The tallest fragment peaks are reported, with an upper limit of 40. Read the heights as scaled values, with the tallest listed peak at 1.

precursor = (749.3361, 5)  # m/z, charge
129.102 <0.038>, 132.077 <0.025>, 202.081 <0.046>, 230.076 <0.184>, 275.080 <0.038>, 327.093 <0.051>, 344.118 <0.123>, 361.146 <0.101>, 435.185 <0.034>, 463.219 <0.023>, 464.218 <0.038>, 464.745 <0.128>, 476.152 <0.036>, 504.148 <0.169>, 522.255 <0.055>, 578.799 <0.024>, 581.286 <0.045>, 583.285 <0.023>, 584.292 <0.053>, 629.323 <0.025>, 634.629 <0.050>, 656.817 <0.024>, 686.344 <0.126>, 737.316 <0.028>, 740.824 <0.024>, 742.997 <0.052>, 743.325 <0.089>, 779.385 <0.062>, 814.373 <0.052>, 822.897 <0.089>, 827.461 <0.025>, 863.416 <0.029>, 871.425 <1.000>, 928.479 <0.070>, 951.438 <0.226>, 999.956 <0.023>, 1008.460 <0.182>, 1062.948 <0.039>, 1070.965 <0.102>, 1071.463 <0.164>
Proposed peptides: {"NPWGEVEWTGRWNDNC(cam)PSWNTIDPEERERL": "probable, 90%"}
Monoisotopic mass: 3741.6655 Da
Precursor mass error: -5.7 ppm
Explained intensity: 72%
Bonds covered: 10 of 29
Protein's organism: Homo sapiens
Residues whose order the peaks leave open: N1-D14, P24-L30
Fragment ions: 202.081: ND-CO internal; 230.076: ND internal; 275.080: NC(cam) internal; 344.118: NDN internal; 464.745: y7(2+); 504.148: NDNC(cam) internal; 522.255: y8(2+); 578.799: y9(2+); 581.286: y14(3+); 629.323: y10(2+); 634.629: y15(3+); 686.344: y11(2+); 779.385: y12(2+); 822.897: y13(2+); 871.425: y14(2+); 928.479: y7; 951.438: y15(2+); 999.956: y16-NH3(2+); 1008.460: y16(2+)

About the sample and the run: Species of origin: Homo sapiens. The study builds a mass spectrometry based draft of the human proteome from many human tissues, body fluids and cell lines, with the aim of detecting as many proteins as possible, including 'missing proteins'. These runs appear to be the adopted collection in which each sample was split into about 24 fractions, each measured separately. Frag. method: HCD.